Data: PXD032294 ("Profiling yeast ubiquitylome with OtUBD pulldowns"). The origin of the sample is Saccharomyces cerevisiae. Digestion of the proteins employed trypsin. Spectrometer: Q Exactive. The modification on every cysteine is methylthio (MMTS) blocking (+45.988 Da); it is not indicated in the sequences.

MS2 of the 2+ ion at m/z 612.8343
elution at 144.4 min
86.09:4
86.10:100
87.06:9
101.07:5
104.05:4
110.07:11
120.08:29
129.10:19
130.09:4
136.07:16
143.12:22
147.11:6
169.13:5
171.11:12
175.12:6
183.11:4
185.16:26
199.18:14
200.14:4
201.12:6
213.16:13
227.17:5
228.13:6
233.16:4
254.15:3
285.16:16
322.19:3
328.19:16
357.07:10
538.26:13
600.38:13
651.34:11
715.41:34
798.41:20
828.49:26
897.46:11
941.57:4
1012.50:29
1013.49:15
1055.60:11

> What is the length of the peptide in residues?
Residues: 10.

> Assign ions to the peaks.
175.12: y1+ +R; 322.19: y2+ +F; 538.26: y4+ +SE; 651.34: y5+ +I; 798.41: y6+ +F; 1012.50: y8+ +DV; 213.16: b2+ +LV; 328.19: b3+ +D; 185.16: a2+; 183.11: int IS-H2O; 201.12: int IS; 86.10: L/I immonium; 120.08: F immonium

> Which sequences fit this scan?
LVDVFISEFR
Conf.: 0.99
Likely also present: GINLIDLQALR (2+), giving 171.11: b2+; 285.16: b3+; 600.38: y5+; 715.41: y6+; 828.49: y7+; 941.57: y8+